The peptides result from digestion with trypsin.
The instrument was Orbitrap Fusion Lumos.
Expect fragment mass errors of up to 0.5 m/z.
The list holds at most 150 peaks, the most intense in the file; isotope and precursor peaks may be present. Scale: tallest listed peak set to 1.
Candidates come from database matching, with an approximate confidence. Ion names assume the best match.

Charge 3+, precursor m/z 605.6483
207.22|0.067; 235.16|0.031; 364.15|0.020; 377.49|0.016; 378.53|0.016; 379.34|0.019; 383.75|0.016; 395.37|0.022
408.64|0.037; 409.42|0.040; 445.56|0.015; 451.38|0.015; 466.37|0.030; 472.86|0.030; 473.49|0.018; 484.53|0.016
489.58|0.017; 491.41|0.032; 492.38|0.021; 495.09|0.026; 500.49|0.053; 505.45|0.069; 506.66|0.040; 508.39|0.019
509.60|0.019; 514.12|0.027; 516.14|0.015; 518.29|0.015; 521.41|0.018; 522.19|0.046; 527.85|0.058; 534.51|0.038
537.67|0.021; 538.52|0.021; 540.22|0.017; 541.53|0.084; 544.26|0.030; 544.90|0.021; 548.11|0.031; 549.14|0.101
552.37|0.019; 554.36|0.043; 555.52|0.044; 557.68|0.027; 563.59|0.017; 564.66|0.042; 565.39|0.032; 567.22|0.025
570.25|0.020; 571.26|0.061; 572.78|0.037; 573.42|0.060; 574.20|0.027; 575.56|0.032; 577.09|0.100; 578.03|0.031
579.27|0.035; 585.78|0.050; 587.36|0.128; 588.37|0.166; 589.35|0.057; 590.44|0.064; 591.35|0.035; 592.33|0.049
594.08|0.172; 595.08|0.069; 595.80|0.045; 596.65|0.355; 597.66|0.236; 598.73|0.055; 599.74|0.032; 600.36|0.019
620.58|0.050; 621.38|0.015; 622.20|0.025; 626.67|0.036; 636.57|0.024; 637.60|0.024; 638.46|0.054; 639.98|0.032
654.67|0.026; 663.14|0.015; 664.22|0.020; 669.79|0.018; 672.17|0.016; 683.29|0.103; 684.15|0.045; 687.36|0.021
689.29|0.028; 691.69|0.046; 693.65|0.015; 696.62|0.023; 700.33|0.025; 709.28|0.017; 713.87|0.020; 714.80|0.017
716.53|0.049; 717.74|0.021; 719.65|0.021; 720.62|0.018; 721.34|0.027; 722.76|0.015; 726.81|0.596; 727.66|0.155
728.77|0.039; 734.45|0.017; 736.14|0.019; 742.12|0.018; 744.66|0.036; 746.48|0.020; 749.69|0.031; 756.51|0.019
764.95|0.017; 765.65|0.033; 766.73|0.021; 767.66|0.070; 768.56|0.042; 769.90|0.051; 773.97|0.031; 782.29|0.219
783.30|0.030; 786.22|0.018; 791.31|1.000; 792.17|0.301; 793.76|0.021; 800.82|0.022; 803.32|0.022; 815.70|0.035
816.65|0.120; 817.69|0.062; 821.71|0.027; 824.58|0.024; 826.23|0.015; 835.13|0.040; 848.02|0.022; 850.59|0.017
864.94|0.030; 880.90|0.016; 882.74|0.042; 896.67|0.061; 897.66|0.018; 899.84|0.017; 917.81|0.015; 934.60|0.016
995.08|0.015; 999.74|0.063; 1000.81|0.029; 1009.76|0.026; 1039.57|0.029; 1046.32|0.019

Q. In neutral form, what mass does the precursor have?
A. 1813.923 Da [(m/z − 1.00728) × 3].

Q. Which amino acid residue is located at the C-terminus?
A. K, that is, lysine.

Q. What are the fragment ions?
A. 816.65 y8, 541.53 y10(2+) +HK, 683.29 y13(2+) +GLL, 726.81 y14(2+) +S, 577.09 y16(3+) +FE, 235.16 b2 +SF, 364.15 b3 +E, 549.14 b10(2+), 791.31 b15(2+) or y15(2+), 817.69 y8 isotope

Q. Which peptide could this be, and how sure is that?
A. SFESGLLHKPVGEEASK
Conf.: 99%

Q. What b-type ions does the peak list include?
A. b2, b3 and b10.